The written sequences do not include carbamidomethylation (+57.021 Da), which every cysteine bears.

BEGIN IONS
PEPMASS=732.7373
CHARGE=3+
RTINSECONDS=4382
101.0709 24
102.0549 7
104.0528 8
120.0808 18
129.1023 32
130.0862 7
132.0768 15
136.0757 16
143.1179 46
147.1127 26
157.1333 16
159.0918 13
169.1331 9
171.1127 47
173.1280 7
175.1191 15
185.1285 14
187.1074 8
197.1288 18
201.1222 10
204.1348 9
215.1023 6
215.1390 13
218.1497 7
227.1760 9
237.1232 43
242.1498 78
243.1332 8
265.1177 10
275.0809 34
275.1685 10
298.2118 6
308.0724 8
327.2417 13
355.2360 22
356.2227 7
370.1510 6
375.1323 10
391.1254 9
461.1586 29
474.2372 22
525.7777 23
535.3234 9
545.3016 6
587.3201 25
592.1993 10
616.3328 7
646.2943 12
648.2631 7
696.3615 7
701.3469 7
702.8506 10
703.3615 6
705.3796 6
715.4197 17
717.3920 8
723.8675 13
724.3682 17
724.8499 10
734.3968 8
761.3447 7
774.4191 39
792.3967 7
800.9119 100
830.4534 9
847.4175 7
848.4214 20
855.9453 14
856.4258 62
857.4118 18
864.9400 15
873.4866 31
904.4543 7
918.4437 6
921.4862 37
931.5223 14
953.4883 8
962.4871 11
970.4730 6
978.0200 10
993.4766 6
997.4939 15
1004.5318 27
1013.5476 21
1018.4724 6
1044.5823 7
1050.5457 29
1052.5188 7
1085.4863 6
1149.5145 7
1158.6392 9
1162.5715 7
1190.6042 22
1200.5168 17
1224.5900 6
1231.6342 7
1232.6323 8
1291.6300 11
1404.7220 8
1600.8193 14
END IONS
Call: AVAILQPVIEAEKQEGSASAGK
How sure: almost certain
Modified residues: none
Molecular formula: C95H162N26O33
Calculated mass: 2195.1798 Da
Precursor error: +4.7 ppm
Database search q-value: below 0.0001
What each peak is: 101.0709 is immonium Q | 102.0549 is immonium E | 129.1023 is y1-18 | 130.0862 is y1-17 | 143.1179 is a2 | 147.1127 is y1 | 157.1333 is internal AI-28 | 169.1331 is internal PV-28 | 171.1127 is b2 | 185.1285 is internal AI | 187.1074 is y2-17 | 197.1288 is internal PV | 204.1348 is y2 | 215.1390 is internal IE-28 | 227.1760 is internal IL | 242.1498 is b3 | 243.1332 is internal IE | 275.1685 is y3 | 298.2118 is internal AIL | 327.2417 is a4 | 355.2360 is b4 | 702.8506 is y14^2 | 792.3967 is y16-17^2 | 800.9119 is y16^2 | 830.4534 is b16-17^2 | 855.9453 is y17-18^2 | 856.4258 is y17-17^2 | 864.9400 is y17^2 | 873.4866 is b17-18^2 | 921.4862 is y18^2 | 962.4871 is y10 | 978.0200 is y19^2 | 1004.5318 is y20-18^2 | 1013.5476 is y20^2 | 1162.5715 is y12 | 1291.6300 is y13 | 1600.8193 is y16

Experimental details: For digestion, trypsin was used. Mass spectrometer: Orbitrap Exploris 480. Fragmentation method: HCD.